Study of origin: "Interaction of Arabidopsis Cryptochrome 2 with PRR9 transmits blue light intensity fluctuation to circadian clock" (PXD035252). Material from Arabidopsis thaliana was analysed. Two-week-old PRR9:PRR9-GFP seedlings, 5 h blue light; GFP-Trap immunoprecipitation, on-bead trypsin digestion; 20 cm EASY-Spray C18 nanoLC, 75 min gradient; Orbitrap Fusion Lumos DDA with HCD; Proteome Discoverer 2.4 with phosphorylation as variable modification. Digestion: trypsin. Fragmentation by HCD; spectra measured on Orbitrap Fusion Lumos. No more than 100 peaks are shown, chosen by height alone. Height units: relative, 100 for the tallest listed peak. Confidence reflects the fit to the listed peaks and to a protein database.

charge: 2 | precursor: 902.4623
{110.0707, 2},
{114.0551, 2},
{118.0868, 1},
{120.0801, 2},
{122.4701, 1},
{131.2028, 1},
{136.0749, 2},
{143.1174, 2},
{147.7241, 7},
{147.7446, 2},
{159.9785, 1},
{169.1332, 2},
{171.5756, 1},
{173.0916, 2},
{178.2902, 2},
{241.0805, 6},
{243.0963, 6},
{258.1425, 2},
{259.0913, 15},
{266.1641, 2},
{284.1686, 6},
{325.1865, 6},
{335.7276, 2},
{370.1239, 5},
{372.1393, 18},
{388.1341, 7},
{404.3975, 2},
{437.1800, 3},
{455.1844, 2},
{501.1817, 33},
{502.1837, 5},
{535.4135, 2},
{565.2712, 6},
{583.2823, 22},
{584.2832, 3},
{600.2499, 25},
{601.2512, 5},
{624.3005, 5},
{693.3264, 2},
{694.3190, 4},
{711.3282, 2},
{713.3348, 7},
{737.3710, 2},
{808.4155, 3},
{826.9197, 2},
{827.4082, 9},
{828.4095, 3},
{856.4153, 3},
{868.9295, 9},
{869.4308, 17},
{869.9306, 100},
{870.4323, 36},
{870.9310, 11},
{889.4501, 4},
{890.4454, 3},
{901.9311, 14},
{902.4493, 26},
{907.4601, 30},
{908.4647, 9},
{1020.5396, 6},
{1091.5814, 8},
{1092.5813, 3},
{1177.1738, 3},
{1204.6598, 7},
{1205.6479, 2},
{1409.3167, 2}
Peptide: [Acetyl]-AEEEVIAIPVQPSDHK (99%)
Elemental formula: C79H126N20O28 | Calculated mass: 1802.9050 Da | Backbone bonds with an ion: 10 of 15 | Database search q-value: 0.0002 | Order not shown by the fragments: P9-Q11, P12-D14, H15-K16
Assignments: 110.0707 -> imm(H); 114.0551 -> b1; 241.0805 -> internal EE-H2O; 243.0963 -> b2; 259.0913 -> internal EE; 284.1686 -> y2; 325.1865 -> internal PVQ; 370.1239 -> internal EEE-H2O; 372.1393 -> b3; 388.1341 -> internal EEE; 437.1800 -> internal PSDH; 501.1817 -> b4; 502.1837 -> b4 M+1; 565.2712 -> y5-H2O; 583.2823 -> y5; 584.2832 -> y5 M+1; 600.2499 -> b5; 601.2512 -> b5 M+1; 624.3005 -> internal PVQPSD; 693.3264 -> y6-H2O; 694.3190 -> y6-NH3; 713.3348 -> b6; 889.4501 -> y8-H2O; 890.4454 -> y8-H2O M+1; 907.4601 -> y8; 908.4647 -> y8 M+1; 1020.5396 -> y9; 1091.5814 -> y10; 1092.5813 -> y10 M+1; 1204.6598 -> y11